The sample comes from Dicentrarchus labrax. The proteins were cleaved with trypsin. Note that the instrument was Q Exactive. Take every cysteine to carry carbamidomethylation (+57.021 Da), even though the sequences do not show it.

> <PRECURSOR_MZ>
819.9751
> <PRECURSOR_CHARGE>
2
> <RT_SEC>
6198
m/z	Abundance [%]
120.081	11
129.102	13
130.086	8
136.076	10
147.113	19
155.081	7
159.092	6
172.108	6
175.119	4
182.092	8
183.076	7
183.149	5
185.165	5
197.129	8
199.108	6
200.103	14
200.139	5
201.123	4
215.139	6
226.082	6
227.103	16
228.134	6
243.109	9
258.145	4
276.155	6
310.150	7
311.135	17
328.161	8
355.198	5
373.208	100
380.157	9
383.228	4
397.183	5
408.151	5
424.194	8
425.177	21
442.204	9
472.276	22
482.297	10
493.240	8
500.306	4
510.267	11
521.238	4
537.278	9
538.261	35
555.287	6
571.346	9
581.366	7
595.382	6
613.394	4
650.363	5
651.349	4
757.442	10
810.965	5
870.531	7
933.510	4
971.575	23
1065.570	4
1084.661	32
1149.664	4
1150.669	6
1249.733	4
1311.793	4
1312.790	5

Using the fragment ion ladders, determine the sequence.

The precursor's neutral mass is 1637.936 Da, given m/z 819.9751 and charge 2+.

Series: y; read from: C-terminus; start: water plus a proton (19.018):
y1 147.113: +128.095 = K
y2 276.155: +129.042 = E
y3 373.208: +97.053 = P
y4 472.276: +99.068 = V
y5 571.346: +99.070 = V
y 757.442: +186.096 = a gap (could be W, or S + V, in either order)
y 870.531: +113.089 = L/I
y 971.575: +101.044 = T
y 1084.661: +113.086 = L/I
y 1311.793: +227.132 = a gap (could be A + R, or L/I + N, or Q + V, in either order)
Between the last y ion and the whole peptide (MH+): 327.15 = a gap, not read here

b series from the N-terminal end, starting value H+ (1.007):
b2 200.103: +199.096 = a gap (could be A + Q, in either order)
b3 328.161: +128.058 = Q
b4 442.204: +114.043 = N
b5 555.287: +113.083 = L/I

Partial sequence: <199.096>QNLLTL<186.096>VVPEK. I and L are not distinguished.

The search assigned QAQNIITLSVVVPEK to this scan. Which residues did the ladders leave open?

- QA: calculated 199.096, observed 199.096
- SV: calculated 186.100, observed 186.096
Its calculated mass is 1637.935 Da, and the precursor gives 1637.936.

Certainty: 99%
Marked peaks: {"y3": 373.208, "b5-NH3": 538.261, "y10": 1084.661, "y9": 971.575, "y4": 472.276, "b4-NH3": 425.177, "y1": 147.113, "b3-NH3": 311.135, "int(PE)": 227.103, "b2": 200.103, "y1-H2O": 129.102, "y7": 757.442, "b5-H2O": 537.278, "y5": 571.346, "int(QN)": 243.109, "b4": 442.204, "y1-NH3": 130.086, "b3": 328.161, "b2-H2O": 182.092, "b4-H2O": 424.194, "int(VP)": 197.129, "y8": 870.531, "b3-H2O": 310.150, "b2-NH3": 183.076, "y2": 276.155, "a2": 172.108, "int(IT)": 215.139, "int(PE-CO)": 199.108, "int(NI)": 228.134, "b5": 555.287, "precursor-H2O^2": 810.965, "y3-H2O": 355.198, "b6-H2O": 650.363, "int(NI-CO)": 200.139, "y12 M+1": 1312.790, "y12": 1311.793, "y2-H2O": 258.145, "int(LS)": 201.123, "b11-H2O": 1149.664, "b6-NH3": 651.349}